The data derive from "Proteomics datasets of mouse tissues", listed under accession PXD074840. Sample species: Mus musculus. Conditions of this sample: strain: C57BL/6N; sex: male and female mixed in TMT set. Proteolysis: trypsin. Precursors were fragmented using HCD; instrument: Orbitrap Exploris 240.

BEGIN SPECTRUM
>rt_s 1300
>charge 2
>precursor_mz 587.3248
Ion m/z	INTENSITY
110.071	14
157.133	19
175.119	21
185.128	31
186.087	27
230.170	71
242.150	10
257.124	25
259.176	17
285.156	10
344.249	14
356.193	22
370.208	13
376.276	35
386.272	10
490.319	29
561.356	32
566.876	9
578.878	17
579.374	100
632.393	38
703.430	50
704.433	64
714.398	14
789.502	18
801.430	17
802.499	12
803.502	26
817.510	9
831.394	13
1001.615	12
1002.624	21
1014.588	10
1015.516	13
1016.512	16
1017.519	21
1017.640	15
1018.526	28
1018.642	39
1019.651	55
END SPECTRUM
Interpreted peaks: 175.12 y1, 831.39 y7, 714.40 b4, 801.43 b5, 356.19 y3-NH3, 230.17 tag ion
Best hit: [+229.1629]-LNEQSPTR (90%)
PTMs: a TMT 6/10/11-plex tag on the N-terminus
Molecular formula: C46[13C]4H85N14[15N]O17
Intensity explained: 16%
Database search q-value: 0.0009
Protein: Vesicle-trafficking protein SEC22b (Sec22b, O08547)